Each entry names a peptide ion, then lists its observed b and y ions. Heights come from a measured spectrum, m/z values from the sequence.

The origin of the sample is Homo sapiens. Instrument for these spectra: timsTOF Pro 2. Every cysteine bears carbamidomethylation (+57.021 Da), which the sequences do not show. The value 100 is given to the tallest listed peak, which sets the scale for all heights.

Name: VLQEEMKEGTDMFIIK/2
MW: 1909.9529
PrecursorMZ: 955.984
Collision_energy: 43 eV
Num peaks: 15
373.281 47 y(3)+
470.261 73 b(4)+
520.349 61 y(4)+
599.304 90 b(5)+
651.390 43 y(5)+
730.344 53 b(6)+
867.464 45 y(7)+
924.486 45 y(8)+
987.482 100 b(8)+
1053.529 76 y(9)+
1181.623 22 y(10)+
1260.578 84 b(11)+
1312.664 92 y(11)+
1391.618 47 b(12)+
1651.771 65 b(14)+

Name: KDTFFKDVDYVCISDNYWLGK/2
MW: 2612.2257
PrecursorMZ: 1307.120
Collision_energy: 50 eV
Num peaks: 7
317.218 56 y(3)+
639.314 93 b(5)+
981.504 100 b(8)+
982.463 18 y(8)+
1096.531 75 b(9)+
1354.646 39 y(11)+
1517.709 37 y(12)+

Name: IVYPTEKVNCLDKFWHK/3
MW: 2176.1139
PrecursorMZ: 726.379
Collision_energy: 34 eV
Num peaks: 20
213.160 68 b(2)+
373.211 36 y(5)++
376.223 100 b(3)+
470.251 61 y(3)+
473.276 11 b(4)+
567.282 28 y(8)++
617.319 11 y(4)+
745.414 60 y(5)+
802.406 87 y(12)++
852.930 55 y(13)++
860.441 40 y(6)+
901.456 22 y(14)++
947.482 21 b(15)++
982.988 88 y(15)++
1016.011 24 b(16)++
1032.522 91 y(16)++
1044.572 23 b(9)+
1133.556 23 y(8)+
1346.667 10 y(10)+
1474.762 23 y(11)+

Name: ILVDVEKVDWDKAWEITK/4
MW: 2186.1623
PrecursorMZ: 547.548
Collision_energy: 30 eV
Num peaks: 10
361.245 50 y(3)+
441.271 73 b(4)+
490.287 61 y(4)+
646.320 100 y(10)++
676.366 47 y(5)+
747.404 79 y(6)+
849.448 39 b(14)++
931.470 87 y(15)++
990.525 44 y(8)+
1390.700 18 y(11)+

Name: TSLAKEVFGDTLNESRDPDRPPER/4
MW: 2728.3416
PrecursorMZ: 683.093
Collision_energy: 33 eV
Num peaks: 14
302.171 31 b(3)+
327.688 84 y(5)++
433.728 100 y(7)++
498.267 18 y(4)+
501.303 7 b(5)+
575.293 24 b(11)++
612.808 18 y(10)++
630.346 28 b(6)+
654.368 39 y(5)+
841.416 30 y(14)++
866.448 8 y(7)+
933.504 30 b(9)+
1050.509 15 y(18)++
1115.030 32 y(19)++

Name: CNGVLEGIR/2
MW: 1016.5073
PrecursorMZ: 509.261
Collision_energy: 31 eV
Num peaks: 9
275.081 19 b(2)+
288.203 3 y(2)+
332.102 19 b(3)+
345.224 20 y(3)+
474.267 16 y(4)+
587.351 100 y(5)+
686.420 18 y(6)+
743.441 31 y(7)+
857.484 10 y(8)+

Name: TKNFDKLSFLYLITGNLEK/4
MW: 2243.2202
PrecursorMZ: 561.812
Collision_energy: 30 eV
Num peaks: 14
230.150 14 b(2)+
387.721 100 y(7)++
389.239 93 y(3)+
467.753 70 b(8)++
491.261 18 b(4)+
541.287 68 b(9)++
560.304 75 y(5)+
606.288 72 b(5)+
661.352 59 y(6)+
774.436 70 y(7)+
934.499 42 b(8)+
1049.565 48 b(18)++
1081.568 14 b(9)+
1194.652 69 b(10)+

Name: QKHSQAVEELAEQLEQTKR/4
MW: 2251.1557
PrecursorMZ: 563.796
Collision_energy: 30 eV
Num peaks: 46
241.130 3 b(4)++
266.664 10 y(4)++
303.214 25 y(2)+
305.159 3 b(5)++
331.185 7 y(5)++
340.677 14 b(6)++
387.727 20 y(6)++
390.212 20 b(7)++
394.220 16 b(3)+
404.262 32 y(3)+
451.756 23 y(7)++
454.733 14 b(8)++
481.252 19 b(4)+
516.278 27 y(8)++
519.254 37 b(9)++
532.320 70 y(4)+
551.796 62 y(9)++
575.796 23 b(10)++
608.338 22 y(10)++
609.310 11 b(5)+
611.315 8 b(11)++
661.363 100 y(5)+
672.859 6 y(11)++
675.836 9 b(12)++
680.347 15 b(6)+
737.381 7 y(12)++
739.865 7 b(13)++
774.447 68 y(6)+
779.416 8 b(7)+
786.915 5 y(13)++
822.434 6 y(14)++
886.463 10 y(15)++
902.505 33 y(7)+
908.458 7 b(8)+
975.482 4 b(17)++
998.508 3 y(17)++
1031.548 24 y(8)+
1037.501 6 b(9)+
1039.529 3 b(18)++
1102.585 17 y(9)+
1150.585 6 b(10)+
1215.669 3 y(10)+
1221.622 5 b(11)+
1344.712 4 y(11)+
1350.665 3 b(12)+
1473.754 2 y(12)+

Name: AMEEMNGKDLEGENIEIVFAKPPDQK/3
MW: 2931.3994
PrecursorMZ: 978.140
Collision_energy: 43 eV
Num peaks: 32
275.171 19 y(2)+
332.127 5 b(3)+
390.198 21 y(3)+
461.170 12 b(4)+
465.756 18 y(8)++
487.251 16 y(4)+
515.290 100 y(9)++
571.832 17 y(10)++
584.304 42 y(5)+
592.211 6 b(5)+
624.765 13 b(11)++
712.399 5 y(6)+
717.797 62 b(13)++
749.917 11 y(13)++
774.819 13 b(14)++
783.436 17 y(7)+
831.361 5 b(15)++
842.949 5 y(15)++
895.882 20 b(16)++
930.504 53 y(8)+
952.424 11 b(17)++
1001.958 21 b(18)++
1006.397 10 b(9)+
1029.573 21 y(9)+
1114.084 5 y(20)++
1119.481 22 b(10)+
1142.657 14 y(10)+
1271.699 24 y(11)+
1329.625 13 b(24)++
1393.654 6 b(25)++
1434.588 5 b(13)+
1548.630 12 b(14)+

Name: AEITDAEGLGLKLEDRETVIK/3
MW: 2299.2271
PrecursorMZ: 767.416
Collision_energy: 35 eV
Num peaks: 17
314.171 59 b(3)+
373.232 46 y(6)++
415.219 39 b(4)+
430.745 100 y(7)++
530.246 30 b(5)+
551.809 11 y(9)++
700.909 10 y(12)++
785.962 25 y(14)++
850.483 19 y(15)++
886.002 41 y(16)++
920.968 25 b(17)++
943.515 46 y(17)++
971.492 39 b(18)++
994.039 39 y(18)++
1050.581 32 y(19)++
1077.568 46 b(20)++
1440.758 24 b(14)+

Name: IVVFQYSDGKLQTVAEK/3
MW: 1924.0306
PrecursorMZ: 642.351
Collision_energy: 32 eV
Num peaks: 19
213.160 45 b(2)+
312.228 67 b(3)+
347.193 34 y(3)+
446.261 41 y(4)+
487.287 43 y(9)++
544.801 47 y(10)++
547.309 69 y(5)+
588.317 41 y(11)++
669.849 100 y(12)++
733.878 45 y(13)++
750.419 31 b(6)+
788.451 9 y(7)+
807.412 73 y(14)++
856.946 57 y(15)++
906.481 9 y(16)++
973.568 26 y(9)+
1088.595 24 y(10)+
1175.627 32 y(11)+
1338.690 11 y(12)+

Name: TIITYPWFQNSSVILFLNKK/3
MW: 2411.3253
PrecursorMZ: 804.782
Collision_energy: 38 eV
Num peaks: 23
215.139 13 b(2)+
328.223 47 b(3)+
389.251 6 y(3)+
429.271 18 b(4)+
438.289 40 y(7)++
502.335 45 y(4)+
592.334 35 b(5)+
649.403 49 y(5)+
695.906 22 y(12)++
762.487 23 y(6)+
769.440 6 y(13)++
862.480 29 y(14)++
875.571 5 y(7)+
911.007 100 y(15)++
974.640 12 y(8)+
992.538 47 y(16)++
1043.062 7 y(17)++
1061.672 28 y(9)+
1099.604 36 y(18)++
1133.617 7 b(19)++
1148.704 6 y(10)+
1262.747 5 y(11)+
1390.805 22 y(12)+